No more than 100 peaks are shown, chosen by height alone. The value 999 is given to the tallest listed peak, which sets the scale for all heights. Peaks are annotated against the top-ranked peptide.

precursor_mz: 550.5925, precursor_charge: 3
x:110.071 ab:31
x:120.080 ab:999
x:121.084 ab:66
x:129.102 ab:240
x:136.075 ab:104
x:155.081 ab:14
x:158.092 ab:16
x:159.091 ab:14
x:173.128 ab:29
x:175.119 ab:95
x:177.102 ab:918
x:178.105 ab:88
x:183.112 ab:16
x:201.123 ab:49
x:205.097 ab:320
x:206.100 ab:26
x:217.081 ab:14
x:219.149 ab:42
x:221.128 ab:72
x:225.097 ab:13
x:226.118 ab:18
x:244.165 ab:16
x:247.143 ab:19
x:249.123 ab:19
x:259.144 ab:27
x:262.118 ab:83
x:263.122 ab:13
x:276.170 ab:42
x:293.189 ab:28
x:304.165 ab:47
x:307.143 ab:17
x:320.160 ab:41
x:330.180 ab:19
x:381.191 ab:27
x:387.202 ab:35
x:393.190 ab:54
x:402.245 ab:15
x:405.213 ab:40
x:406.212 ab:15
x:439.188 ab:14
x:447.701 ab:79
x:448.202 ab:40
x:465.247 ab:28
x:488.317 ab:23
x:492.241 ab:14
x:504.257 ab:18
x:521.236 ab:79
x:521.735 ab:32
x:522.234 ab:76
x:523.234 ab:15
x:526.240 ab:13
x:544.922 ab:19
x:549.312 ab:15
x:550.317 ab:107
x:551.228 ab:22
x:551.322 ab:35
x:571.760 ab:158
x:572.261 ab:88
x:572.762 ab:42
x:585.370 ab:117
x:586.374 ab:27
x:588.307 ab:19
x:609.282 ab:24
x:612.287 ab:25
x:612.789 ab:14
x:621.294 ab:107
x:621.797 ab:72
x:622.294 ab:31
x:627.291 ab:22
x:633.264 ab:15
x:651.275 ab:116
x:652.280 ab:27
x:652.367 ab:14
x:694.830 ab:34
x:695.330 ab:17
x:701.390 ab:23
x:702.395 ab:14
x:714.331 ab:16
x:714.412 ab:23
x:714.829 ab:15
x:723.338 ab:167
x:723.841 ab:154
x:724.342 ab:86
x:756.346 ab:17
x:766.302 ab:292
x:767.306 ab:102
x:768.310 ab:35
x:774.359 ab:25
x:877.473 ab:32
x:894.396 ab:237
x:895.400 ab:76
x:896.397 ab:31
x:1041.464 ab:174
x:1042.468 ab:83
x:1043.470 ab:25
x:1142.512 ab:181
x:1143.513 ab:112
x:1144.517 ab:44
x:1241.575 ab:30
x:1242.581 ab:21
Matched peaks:
Imm-F 120.080
Imm-F 13C 121.084
y1-NH3 158.092
int. VT-CO 173.128
y1 175.119
a2 177.102
a2 13C 178.105
int. VT-H2O 183.112
int. VT 201.123
b2 205.097
b2 13C 206.100
int. ES 217.081
int. FV-CO 219.149
int. TF-CO 221.128
int. FV 247.143
int. TF 249.123
b3 262.118
b3 13C 263.122
int. FK 276.170
int. GFV 304.165
y3 393.190
int. GFVT 405.213
y7-NH3²⁺ 439.188
y7²⁺ 447.701
y7²⁺ 13C 448.202
int. TFKD 492.241
y8²⁺ 521.236
y8²⁺ 13C 521.735
y9²⁺ 571.760
y9²⁺ 13C 572.261
y9²⁺ 13C2 572.762
y10-H2O²⁺ 612.287
y10-H2O²⁺ 13C 612.789
y10²⁺ 621.294
y10²⁺ 13C 621.797
y10²⁺ 13C2 622.294
y5-H2O 633.264
y5 651.275
y5 13C 652.280
y11²⁺ 694.830
y11²⁺ 13C 695.330
y12-H2O²⁺ 714.331
y12-H2O²⁺ 13C 714.829
y12²⁺ 723.338
y12²⁺ 13C 723.841
y12²⁺ 13C2 724.342
y6 766.302
y6 13C 767.306
y6 13C2 768.310
y7 894.396
y7 13C 895.400
y7 13C2 896.397
y8 1041.464
y8 13C 1042.468
y8 13C2 1043.470
y9 1142.512
y9 13C 1143.513
y9 13C2 1144.517
y10 1241.575
y10 13C 1242.581
Top hit: GFGFVTFKDEESMR - 99%
Molecular formula: C74H108N18O23S | Precursor mass error: +0.1 ppm | Intensity explained: 81% | Cleavages seen: 10 of 13 | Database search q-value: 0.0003 | Measured neutral mass: 1648.756 Da | Residues whose order the peaks leave open: G1-F2, S12-M13

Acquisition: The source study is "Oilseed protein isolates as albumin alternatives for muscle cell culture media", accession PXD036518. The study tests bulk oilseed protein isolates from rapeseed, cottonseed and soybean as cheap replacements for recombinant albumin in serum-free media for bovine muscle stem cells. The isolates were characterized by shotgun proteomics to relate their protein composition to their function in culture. Sample details: organism: Brassica napus; material: rapeseed protein isolate; extract: alkaline extraction, acid precipitation, soluble at pH 7.2, ultrafiltration 3 kDa. The sample was digested using trypsin. MS2 spectra: HCD, acquired on Orbitrap Exploris 480.